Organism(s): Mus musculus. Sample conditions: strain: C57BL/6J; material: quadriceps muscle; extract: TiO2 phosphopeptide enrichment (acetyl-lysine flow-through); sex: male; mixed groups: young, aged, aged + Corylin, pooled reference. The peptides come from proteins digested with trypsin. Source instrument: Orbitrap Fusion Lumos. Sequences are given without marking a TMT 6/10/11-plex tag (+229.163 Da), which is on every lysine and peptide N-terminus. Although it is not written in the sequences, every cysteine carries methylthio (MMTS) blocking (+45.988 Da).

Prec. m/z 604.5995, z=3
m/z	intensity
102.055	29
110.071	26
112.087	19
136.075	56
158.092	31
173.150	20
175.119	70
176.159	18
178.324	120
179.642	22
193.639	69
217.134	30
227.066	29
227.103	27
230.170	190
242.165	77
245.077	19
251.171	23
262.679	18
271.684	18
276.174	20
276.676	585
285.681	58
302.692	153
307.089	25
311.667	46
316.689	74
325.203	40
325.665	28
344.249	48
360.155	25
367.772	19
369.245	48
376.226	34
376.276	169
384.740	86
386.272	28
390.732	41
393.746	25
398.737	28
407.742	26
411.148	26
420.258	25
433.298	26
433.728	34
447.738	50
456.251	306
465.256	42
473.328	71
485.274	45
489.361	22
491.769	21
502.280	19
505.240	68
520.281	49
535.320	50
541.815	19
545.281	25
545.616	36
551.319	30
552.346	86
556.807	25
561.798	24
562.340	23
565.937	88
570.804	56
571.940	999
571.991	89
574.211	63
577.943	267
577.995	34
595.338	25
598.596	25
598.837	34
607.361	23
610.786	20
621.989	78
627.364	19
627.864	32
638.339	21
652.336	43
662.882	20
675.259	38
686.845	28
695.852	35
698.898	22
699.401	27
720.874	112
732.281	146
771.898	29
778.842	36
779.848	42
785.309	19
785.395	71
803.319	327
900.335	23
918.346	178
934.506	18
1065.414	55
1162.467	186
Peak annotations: immonium R-NH3 112.087 | immonium Y 136.075 | y1-NH3 158.092 | y1 175.119 | b1(2+) 193.639 | cleaved tag 230.170 | b2(2+) 242.165 | b3-H3PO4(2+) 276.676 | y2-NH3 307.089 | b4-H3PO4(2+) 325.203 | b3(2+) 325.665 | PFD internal 360.155 | b1 386.272 | b5-H3PO4(2+) 398.737 | y3 411.148 | b6-H3PO4(2+) 456.251 | b7-H3PO4(2+) 491.769 | b6(2+) 505.240 | b8-H3PO4(2+) 520.281 | b3-H3PO4 552.346 | b9-H3PO4(2+) 570.804 | prec-H3PO4(3+) 571.940 | y4 574.211 | prec-H2O(3+) 598.596 | b9-H2O(2+) 610.786 | b10-H3PO4(2+) 652.336 | y5 675.259 | b11-H3PO4(2+) 695.852 | y6 732.281 | y7-H2O 785.309 | y7 803.319 | y8-H2O 900.335 | y8 918.346 | y9 1065.414 | y10 1162.467
Putative peptide: RPS[+79.9663]PFDAGTYSCR 0.99
Mods: phosphorylation on S3
Molecular formula: C71[13C]4H116N20[15N]O25PS2
Theoretical neutral mass: 1810.7735 Da
Error: +1.8 ppm
From protein: Myosin-binding protein C, fast-type (Mybpc2, Q5XKE0)
Protein's organism: Mus musculus
Neutral mass: 1810.777 Da
Order taken from the database: S11-C12